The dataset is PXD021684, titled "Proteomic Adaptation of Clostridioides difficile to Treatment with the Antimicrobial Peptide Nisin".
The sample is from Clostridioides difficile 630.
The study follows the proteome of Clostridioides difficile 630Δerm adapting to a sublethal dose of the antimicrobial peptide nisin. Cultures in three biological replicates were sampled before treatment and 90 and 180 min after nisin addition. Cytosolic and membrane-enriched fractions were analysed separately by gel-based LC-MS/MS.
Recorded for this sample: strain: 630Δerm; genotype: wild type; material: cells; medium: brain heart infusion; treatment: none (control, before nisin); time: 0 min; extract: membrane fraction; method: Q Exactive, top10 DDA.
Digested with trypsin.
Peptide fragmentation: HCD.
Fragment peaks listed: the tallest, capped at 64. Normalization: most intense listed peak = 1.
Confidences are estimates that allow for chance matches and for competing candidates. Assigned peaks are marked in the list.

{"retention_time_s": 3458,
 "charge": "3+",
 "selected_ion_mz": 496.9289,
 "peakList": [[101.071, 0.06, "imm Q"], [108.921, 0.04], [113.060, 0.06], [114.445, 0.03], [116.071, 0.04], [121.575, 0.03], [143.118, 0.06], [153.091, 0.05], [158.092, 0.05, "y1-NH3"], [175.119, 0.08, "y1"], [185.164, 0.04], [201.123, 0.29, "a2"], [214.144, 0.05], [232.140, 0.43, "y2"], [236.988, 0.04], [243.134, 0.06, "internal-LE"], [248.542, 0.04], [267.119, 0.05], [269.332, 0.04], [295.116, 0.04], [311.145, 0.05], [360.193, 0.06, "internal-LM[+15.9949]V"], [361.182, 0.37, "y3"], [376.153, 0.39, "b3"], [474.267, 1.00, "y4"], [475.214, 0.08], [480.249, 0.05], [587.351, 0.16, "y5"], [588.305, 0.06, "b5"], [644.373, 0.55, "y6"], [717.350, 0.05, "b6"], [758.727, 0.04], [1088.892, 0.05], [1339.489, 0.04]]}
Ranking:
1. DLM[+15.9949]VLEQGIIEGR: confident, 99%
Modifications: oxidation on M3
Molecular formula: C63H109N17O22S
Theoretical neutral mass: 1487.7654 Da
Precursor mass error: -0.3 ppm
Explained intensity: 80%
Bonds covered: 9 of 12
Protein's organism: Clostridioides difficile
Precursor neutral mass: 1487.765 Da
Residues whose order the peaks leave open: D1-M3, V4-L5